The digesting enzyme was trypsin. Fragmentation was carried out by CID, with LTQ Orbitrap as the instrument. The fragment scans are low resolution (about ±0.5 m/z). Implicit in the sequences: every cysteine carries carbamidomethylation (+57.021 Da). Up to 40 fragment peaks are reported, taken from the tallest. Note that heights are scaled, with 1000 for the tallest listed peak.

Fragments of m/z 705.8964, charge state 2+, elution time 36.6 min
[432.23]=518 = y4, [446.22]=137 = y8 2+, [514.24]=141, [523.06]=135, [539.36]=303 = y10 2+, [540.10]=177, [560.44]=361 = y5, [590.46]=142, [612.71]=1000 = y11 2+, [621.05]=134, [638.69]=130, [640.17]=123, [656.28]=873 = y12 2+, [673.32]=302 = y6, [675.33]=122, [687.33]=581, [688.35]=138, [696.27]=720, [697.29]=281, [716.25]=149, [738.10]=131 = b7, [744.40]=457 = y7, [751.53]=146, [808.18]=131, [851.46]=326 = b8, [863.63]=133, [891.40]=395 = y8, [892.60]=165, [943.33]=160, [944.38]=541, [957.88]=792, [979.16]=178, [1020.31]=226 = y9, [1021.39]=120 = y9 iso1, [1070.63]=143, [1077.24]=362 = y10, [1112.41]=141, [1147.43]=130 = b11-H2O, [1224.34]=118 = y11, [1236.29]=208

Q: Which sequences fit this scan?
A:
  VSFGEFALKSVAR (secure, 99%)

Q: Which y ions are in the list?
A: y4, y5, y6, y7, y8, y9, y10, y11 and y12.